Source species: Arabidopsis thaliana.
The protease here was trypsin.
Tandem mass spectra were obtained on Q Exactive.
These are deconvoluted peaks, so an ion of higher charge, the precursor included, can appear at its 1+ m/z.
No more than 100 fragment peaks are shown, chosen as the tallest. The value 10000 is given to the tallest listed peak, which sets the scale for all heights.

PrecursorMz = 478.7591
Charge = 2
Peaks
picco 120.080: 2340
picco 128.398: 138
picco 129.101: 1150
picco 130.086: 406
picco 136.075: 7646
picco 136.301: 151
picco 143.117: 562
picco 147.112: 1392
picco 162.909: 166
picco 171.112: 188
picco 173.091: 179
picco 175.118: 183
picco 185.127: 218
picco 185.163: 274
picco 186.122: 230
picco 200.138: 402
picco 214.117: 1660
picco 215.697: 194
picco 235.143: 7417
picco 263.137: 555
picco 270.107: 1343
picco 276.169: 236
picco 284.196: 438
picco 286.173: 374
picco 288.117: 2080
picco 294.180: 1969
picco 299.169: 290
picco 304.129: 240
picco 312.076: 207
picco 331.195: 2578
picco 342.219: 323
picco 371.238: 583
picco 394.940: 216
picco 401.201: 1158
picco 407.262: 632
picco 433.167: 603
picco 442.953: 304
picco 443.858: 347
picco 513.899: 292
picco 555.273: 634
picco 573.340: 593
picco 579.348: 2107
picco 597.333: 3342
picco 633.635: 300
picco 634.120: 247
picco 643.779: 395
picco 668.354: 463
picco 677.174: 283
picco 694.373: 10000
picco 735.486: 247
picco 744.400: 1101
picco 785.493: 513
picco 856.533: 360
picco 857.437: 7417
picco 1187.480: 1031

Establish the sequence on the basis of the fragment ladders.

The precursor ion (m/z 478.7591, charge 2+) has a neutral mass of 955.504 Da.

Reading the y ions from the C-terminus, with water plus a proton (19.018) as the start:
y1 147.112: +128.094 = K
y2 294.180: +147.068 = F
y3 407.262: +113.082 = L/I
y5 579.348: +172.086 = a gap that fits A + T (order open)
y6 694.373: +115.025 = D
y7 857.437: +163.064 = Y
The whole peptide (MH+) lies 99.07 above the last y ion, matching V

What the steps support is VYD[gap 172.086]LFK; they leave the rest open. L = Leu or Ile.

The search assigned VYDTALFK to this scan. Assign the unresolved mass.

- TA: calculated 172.085, observed 172.086
The whole peptide comes to 955.501 Da, against 955.504 measured.

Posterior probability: 99%
Peaks accounted for: 120.080 is immonium F, 129.101 is y(1)-18, 130.086 is y(1)-17, 136.075 is immonium Y, 147.112 is y(1), 173.091 is internal TA, 185.127 is internal AL, 235.143 is a(2), 263.137 is b(2), 270.107 is internal DTA-18, 276.169 is y(2)-18, 286.173 is internal TAL, 288.117 is internal DTA, 294.180 is y(2), 401.201 is internal DTAL, 407.262 is y(3), 579.348 is y(5), 694.373 is y(6), 857.437 is y(7)